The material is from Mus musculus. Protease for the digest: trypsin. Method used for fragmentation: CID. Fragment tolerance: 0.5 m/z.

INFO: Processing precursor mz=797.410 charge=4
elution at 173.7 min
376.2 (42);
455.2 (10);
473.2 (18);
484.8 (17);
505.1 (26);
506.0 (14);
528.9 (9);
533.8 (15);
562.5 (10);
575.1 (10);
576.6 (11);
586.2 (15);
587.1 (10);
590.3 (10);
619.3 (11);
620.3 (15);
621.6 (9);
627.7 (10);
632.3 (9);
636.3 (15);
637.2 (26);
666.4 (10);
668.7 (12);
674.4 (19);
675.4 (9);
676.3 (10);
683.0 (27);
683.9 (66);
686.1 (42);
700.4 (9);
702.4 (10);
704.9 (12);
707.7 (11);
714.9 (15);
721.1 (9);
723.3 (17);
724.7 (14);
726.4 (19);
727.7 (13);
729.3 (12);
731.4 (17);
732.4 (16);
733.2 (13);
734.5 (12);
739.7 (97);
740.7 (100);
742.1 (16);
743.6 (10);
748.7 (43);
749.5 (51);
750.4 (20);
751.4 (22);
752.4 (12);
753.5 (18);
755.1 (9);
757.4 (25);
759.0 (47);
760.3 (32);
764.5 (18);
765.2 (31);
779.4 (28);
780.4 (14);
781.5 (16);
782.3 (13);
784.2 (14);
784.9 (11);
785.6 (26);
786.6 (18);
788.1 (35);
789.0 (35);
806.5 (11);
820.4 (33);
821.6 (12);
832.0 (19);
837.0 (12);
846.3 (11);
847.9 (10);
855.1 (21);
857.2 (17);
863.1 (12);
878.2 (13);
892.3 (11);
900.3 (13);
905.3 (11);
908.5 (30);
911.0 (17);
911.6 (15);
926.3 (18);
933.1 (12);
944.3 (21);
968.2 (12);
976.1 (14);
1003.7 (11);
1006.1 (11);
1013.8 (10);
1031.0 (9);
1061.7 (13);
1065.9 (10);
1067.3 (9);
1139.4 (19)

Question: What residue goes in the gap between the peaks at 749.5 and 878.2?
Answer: With a residue mass of 129.0, glutamate (E) matches the gap of 128.7.

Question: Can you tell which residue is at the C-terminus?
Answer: Lysine, i.e. K.

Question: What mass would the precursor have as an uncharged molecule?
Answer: Mass (neutral) 3185.611 Da, computed as (m/z − 1.00728) × 4.

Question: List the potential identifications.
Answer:
* (+229.16)-INTYVFVGNQLIPQPLDS(+79.97)EEDEK(+229.16) (99%)

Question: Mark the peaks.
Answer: 376.2 [y1], 620.3 [y3], 686.1 [y9 2+], 739.7 [b11 2+], 749.5 [y4], 750.4 [y4 iso1], 820.4 [b5], 821.6 [b5 iso1], 855.1 [y12 2+], 878.2 [y5], 911.6 [y13 2+]